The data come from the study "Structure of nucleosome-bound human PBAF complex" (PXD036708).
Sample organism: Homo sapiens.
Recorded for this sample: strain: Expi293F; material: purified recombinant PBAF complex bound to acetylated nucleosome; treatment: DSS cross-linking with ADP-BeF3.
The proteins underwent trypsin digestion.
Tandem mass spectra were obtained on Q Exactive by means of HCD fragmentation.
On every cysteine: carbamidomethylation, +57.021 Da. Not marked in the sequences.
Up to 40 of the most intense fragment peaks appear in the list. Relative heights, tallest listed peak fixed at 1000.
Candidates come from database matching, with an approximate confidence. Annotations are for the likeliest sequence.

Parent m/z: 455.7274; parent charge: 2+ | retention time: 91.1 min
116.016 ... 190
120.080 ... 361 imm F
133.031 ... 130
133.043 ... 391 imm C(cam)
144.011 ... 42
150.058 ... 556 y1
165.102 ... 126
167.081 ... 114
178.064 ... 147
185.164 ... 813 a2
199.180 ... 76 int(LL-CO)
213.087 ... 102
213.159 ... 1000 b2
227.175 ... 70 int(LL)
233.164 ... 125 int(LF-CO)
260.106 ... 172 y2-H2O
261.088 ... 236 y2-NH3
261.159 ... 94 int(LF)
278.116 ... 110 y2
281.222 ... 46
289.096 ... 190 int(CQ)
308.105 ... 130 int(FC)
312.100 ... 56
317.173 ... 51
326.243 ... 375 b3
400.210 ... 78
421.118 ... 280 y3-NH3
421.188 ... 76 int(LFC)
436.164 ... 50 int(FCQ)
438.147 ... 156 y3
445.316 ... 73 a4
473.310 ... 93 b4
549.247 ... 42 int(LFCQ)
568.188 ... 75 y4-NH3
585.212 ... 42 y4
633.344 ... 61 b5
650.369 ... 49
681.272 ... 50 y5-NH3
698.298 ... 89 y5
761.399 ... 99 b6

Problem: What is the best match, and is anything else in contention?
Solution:
1) VLLFCQM | 0.98

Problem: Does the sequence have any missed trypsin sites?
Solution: Count: 0.